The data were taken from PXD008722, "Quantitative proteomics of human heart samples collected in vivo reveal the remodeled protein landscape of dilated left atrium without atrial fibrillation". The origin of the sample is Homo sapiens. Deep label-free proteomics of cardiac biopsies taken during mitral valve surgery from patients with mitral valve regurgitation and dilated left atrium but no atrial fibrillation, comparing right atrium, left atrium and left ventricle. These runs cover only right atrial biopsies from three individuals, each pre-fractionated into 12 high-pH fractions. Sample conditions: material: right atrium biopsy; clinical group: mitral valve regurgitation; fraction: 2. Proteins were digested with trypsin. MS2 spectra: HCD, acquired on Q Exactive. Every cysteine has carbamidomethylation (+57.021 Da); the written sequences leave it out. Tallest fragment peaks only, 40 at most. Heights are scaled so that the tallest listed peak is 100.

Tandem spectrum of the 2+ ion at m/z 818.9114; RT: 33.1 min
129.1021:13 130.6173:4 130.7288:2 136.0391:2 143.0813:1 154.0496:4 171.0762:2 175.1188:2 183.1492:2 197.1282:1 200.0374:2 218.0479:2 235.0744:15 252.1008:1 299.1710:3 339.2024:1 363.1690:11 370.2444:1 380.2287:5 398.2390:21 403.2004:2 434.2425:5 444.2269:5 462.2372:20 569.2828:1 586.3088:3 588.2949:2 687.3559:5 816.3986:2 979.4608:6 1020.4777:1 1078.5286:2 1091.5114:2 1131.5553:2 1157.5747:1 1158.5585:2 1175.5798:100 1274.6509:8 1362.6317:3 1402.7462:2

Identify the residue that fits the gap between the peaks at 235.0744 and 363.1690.
Gap 128.0946: lysine (K), residue mass 128.0950.

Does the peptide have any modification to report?
Yes. The peptide carries the following: oxidation on M2.

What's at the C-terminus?
Arginine, i.e. R.

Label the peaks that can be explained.
171.0762 -> b2-CH4SO; 175.1188 -> y1; 197.1282 -> internal VP; 235.0744 -> b2; 299.1710 -> b3-CH4SO; 363.1690 -> b3; 398.2390 -> b4-CH4SO; 434.2425 -> a4; 444.2269 -> b4-H2O; 462.2372 -> b4; 569.2828 -> y5-NH3; 586.3088 -> y5; 588.2949 -> y10++; 687.3559 -> y6; 816.3986 -> y7; 979.4608 -> y8; 1078.5286 -> y9; 1157.5747 -> y10-H2O; 1158.5585 -> y10-NH3; 1175.5798 -> y10; 1274.6509 -> y11; 1402.7462 -> y12

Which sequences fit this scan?
SM(+15.99)KVPVYETPAGWR
Reliability: 0.99

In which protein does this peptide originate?
Phosphoglucomutase-like protein 5 (PGM5, Q15124), residues 352 to 365.

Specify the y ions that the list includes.
y1, y5, y6, y7, y8, y9, y10, y11 and y12.

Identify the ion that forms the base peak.
Ion y10 is the peak at m/z 1175.5798: the last 10 residues (PVYETPAGWR), charge 1+.